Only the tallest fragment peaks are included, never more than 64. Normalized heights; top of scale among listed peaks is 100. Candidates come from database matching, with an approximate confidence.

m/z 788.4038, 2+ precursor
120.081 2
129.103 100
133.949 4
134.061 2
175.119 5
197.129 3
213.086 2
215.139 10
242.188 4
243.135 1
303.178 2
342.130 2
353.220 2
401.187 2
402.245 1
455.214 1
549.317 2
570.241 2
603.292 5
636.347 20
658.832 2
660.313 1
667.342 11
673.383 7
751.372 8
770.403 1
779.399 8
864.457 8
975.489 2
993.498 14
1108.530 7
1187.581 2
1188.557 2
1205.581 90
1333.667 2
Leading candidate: ELKPDELDSFVQR (prob. 99%)
PTMs: none; Elemental formula: C69H110N18O24; Calculated monoisotopic mass: 1574.7940 Da; Error: -0.6 ppm; Bond coverage: 11 of 12; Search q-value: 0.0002; From protein: Heat shock protein 90 (Heat shock protein HtpG)(High temperature protein G) (htpG, Q18D10); Residues: 622-634; Protein's organism: Clostridioides difficile; Precursor neutral mass: 1574.793 Da
Fragment matches: y10 (1205.581); y5 (636.347); y8 (993.498); y11++ (667.342); a2 (215.139); precursor-H2O++ (779.399); y7 (864.457); y6 (751.372); y9 (1108.530); y10++ (603.292); y1 (175.119); internal LK (242.188); internal PDE (342.130); y10-NH3 (1188.557); internal PDELD (570.241); y11 (1333.667); y4 (549.317); y2 (303.178); internal PD (213.086); y8-H2O (975.489); y11-NH3++ (658.832); y10-H2O (1187.581); b3-H2O (353.220); F immonium (120.081); b2 (243.135); y3 (402.245); internal PDEL (455.214)

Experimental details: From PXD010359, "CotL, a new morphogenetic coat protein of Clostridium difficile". Biological source: Clostridioides difficile 630. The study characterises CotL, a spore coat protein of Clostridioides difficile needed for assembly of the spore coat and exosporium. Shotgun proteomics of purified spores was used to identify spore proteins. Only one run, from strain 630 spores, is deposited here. The sample: strain: 630; material: spores; extract: total spore proteins, urea 8 M. The enzyme used for digestion was trypsin. Instrument: Q Exactive HF; fragmentation: HCD.